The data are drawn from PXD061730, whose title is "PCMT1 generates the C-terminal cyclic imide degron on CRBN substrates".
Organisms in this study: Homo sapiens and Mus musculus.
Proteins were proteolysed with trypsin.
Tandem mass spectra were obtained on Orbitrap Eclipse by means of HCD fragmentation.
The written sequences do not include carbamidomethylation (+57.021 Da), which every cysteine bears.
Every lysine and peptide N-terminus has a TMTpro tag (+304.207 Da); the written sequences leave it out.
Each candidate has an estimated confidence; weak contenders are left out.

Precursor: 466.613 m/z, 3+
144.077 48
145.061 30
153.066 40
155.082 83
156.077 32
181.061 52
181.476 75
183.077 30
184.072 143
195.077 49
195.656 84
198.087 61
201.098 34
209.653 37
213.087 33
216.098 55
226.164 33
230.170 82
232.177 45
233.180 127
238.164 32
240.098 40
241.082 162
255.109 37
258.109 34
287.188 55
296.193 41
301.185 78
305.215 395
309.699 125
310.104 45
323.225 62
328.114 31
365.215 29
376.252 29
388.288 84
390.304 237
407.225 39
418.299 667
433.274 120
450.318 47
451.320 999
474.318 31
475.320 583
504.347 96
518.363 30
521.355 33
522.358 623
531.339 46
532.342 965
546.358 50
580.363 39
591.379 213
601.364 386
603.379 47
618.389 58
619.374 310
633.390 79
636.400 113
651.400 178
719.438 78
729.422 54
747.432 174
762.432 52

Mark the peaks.
451.320,y1 +K
226.164,y1(2+)
522.358,y2 +A
651.400,y3 +E
418.299,b1 +L
475.320,b2 +G
532.342,b3 +G
619.374,b4 +S
747.432,b5 +Q
633.390,y3-18
762.432,y4-17
601.364,b4-18
729.422,b5-18
390.304,a1
504.347,a3
591.379,a4
719.438,a5
145.061,int GS
198.087,int SQ-18
216.098,int SQ
240.098,int QE-18
258.109,int QE
305.215,whole tag

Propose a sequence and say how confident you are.
LGGSQEAK 0.99

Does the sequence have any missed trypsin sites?
Count: 0.

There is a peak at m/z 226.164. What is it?
m/z 226.164, ion y1(2+), the last residue (K), charge 2+.

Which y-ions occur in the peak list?
y1, y2 and y3.

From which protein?
MAGUK p55 subfamily member 3 (Mpp3, O88910, Mus musculus), residues 351 to 358.